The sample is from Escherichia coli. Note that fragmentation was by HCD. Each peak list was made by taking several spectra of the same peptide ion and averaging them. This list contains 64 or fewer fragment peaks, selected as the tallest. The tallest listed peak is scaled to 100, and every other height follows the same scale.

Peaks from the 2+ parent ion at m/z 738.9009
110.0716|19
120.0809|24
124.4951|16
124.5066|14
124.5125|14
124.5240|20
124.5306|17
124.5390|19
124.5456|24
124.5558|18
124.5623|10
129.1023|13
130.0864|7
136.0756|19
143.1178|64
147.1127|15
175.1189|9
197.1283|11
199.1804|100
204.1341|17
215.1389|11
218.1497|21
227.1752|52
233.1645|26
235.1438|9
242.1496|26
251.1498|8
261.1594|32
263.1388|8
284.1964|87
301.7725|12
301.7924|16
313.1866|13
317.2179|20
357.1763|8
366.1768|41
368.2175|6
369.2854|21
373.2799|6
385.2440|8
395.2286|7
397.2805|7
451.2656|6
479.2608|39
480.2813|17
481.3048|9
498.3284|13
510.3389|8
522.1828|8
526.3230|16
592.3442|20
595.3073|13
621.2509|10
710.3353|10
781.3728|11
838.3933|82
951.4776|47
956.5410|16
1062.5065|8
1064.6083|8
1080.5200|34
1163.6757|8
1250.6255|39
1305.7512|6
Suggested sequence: LLGLEIGADDYVAK
Probability correct: 99%
Close rivals: none found
Calculated mass: 1475.7872 Da
Explained intensity: 53%
Species: Escherichia coli
Residues the ladder does not order: none
Peak annotations:
* 129.1023 = y1-H2O
* 130.0864 = y1-NH3
* 136.0756 = Imm-Y
* 147.1127 = y1
* 199.1804 = a2
* 218.1497 = y2
* 227.1752 = b2
* 235.1438 = internal-YV-CO
* 242.1496 = internal-IGA
* 263.1388 = internal-YV
* 284.1964 = b3
* 317.2179 = y3
* 357.1763 = internal-IGAD
* 369.2854 = a4
* 397.2805 = b4
* 480.2813 = y4
* 498.3284 = a5
* 526.3230 = b5
* 595.3073 = y5
* 710.3353 = y6
* 781.3728 = y7
* 838.3933 = y8
* 951.4776 = y9
* 1062.5065 = y10-H2O
* 1080.5200 = y10
* 1250.6255 = y12